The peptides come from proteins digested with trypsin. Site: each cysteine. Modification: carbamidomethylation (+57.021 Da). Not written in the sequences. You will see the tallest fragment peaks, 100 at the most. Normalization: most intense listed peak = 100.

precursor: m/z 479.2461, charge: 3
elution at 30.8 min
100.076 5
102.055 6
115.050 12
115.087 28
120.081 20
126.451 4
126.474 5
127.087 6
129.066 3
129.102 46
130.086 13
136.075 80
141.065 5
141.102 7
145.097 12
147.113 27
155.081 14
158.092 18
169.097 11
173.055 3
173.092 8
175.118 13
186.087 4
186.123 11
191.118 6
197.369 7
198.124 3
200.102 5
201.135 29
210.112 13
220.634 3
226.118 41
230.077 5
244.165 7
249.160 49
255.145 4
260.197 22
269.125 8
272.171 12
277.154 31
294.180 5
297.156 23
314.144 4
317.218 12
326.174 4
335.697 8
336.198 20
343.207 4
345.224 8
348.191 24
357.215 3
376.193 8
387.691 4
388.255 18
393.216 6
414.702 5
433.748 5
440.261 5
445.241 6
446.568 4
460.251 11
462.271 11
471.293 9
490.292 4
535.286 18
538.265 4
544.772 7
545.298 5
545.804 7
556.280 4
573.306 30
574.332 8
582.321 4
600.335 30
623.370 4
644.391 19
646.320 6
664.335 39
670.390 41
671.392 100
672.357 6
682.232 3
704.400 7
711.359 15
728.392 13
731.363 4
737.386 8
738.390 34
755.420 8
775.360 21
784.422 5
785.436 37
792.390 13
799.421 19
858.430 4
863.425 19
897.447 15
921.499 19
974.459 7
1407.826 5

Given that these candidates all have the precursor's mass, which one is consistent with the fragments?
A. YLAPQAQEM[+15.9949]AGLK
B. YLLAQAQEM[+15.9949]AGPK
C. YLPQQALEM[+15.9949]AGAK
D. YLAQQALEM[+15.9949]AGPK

Option A. Matched b and y ions stand at 13 for A, 3 for B, 2 for C and 5 for D.

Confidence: 99%
Fragment matches: 102.055 (imm. E); 129.102 (y1-H2O); 130.086 (y1-NH3); 136.075 (imm. Y); 147.113 (y1); 249.160 (a2); 260.197 (y2); 277.154 (b2); 297.156 (internal APQ); 317.218 (y3); 348.191 (b3); 387.691 (y7-H2O²⁺); 388.255 (y4); 445.241 (b4); 471.293 (y5-CH4SO); 535.286 (y5); 544.772 (y10²⁺); 556.280 (b5-NH3); 573.306 (b5); 600.335 (y6-CH4SO); 646.320 (y6-H2O); 664.335 (y6); 728.392 (y7-CH4SO); 775.360 (y7-NH3); 792.390 (y7); 863.425 (y8); 974.459 (y9-NH3)